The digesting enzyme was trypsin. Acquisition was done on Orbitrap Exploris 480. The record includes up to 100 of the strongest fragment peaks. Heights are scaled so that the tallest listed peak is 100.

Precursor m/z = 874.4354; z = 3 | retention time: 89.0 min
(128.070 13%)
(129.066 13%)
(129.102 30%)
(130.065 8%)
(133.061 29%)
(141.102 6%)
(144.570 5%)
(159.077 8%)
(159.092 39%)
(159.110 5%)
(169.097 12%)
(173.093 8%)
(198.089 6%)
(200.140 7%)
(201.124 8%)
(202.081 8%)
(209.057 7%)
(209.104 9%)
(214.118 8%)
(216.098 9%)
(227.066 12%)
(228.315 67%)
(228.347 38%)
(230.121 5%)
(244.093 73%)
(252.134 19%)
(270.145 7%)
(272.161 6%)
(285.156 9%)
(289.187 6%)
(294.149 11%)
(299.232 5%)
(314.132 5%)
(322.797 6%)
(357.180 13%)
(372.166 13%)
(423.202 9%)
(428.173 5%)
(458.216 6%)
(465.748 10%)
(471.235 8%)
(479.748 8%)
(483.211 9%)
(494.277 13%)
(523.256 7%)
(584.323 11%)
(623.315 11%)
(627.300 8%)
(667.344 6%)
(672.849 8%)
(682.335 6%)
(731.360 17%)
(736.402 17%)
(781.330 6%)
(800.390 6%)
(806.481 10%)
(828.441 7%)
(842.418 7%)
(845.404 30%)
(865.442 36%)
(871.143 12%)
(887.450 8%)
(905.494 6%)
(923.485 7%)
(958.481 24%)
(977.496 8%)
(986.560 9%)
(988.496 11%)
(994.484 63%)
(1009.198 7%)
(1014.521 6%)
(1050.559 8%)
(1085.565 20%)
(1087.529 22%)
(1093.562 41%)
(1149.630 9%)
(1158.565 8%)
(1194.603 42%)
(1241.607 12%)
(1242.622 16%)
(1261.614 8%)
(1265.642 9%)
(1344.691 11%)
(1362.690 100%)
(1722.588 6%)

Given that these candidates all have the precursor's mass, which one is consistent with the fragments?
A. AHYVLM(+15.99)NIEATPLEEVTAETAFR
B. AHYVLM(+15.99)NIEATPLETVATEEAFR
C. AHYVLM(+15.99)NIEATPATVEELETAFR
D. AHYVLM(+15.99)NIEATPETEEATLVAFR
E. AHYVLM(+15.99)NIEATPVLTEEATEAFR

(C)

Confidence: confident
Annotation: internal PA-CO (141.102), internal PA (169.097), internal AT (173.093), internal TV (201.124), b2 (209.104), internal ATP-H2O (252.134), internal ATP (270.145), internal ATV (272.161), b6-H2O^2+ (357.180), b3 (372.166), b7^2+ (423.202), b4 (471.235), b8^2+ (479.748), y4 (494.277), internal YVLM(+15.99) (523.256), b5 (584.323), y5 (623.315), internal PATVEE (627.300), y12-H2O^2+ (672.849), b6 (731.360), y6 (736.402), b7 (845.404), y7 (865.442), b8 (958.481), y8 (994.484), b9 (1087.529), y9 (1093.562), b10 (1158.565), y10 (1194.603), b11-H2O (1241.607), y11 (1265.642), y12-H2O (1344.691), y12 (1362.690)